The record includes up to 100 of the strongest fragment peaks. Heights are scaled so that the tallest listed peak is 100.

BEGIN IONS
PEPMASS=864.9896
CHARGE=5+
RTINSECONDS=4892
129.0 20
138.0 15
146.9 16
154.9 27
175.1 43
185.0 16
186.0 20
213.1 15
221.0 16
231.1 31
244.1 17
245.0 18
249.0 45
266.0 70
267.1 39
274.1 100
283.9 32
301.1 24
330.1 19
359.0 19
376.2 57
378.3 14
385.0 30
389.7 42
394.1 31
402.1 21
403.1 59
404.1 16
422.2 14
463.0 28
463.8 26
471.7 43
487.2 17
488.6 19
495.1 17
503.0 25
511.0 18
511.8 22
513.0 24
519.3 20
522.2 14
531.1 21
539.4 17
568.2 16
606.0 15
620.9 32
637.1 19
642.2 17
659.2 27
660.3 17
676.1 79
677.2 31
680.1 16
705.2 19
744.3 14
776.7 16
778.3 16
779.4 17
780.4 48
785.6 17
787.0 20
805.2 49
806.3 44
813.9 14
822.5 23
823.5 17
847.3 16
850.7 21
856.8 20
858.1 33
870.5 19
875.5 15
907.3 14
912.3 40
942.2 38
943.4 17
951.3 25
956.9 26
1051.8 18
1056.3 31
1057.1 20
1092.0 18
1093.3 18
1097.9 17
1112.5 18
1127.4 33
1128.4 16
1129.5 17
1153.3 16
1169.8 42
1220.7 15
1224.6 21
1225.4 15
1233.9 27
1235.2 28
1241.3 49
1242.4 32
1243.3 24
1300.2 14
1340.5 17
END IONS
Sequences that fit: {"HQQHKHEIDSYDDRFQSADETGQDLVNANHEASDEVR": "99%"}
Calculated monoisotopic mass: 4319.9089 Da; Matched intensity: 37%; Protein: Spectrin alpha chain, erythrocytic 1 (SPTA1, P02549); Taxon: Homo sapiens; Neutral mass: 4319.912 Da
Labelled peaks: 175.1 [y1], 274.1 [y2], 403.1 [y3], 676.1 [y6], 805.2 [y7], 942.2 [y8], 471.7 [y8++], 1056.3 [y9], 1127.4 [y10], 1241.3 [y11], 1340.5 [y12], 266.0 [b2], 394.1 [b3], 531.1 [b4], 659.2 [b5], 330.1 [b5++], 1169.8 [b19++], 1233.9 [b20++], 642.2 [b5-NH3], 778.3 [b6-H2O], 907.3 [b7-H2O], 404.1 [y3 13C], 677.2 [y6 13C], 943.4 [y8 13C], 1057.1 [y9 13C], 1128.4 [y10 13C], 1242.4 [y11 13C]

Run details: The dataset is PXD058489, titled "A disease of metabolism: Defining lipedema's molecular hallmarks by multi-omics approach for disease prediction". organism=Homo sapiens. Sample details: run type: fraction series; material: subcutaneous adipose tissue; fraction: gel slice 1. Peptides were produced with trypsin as the protease. The spectra were recorded on Orbitrap Fusion Lumos. Fragment tolerance: 0.5 m/z.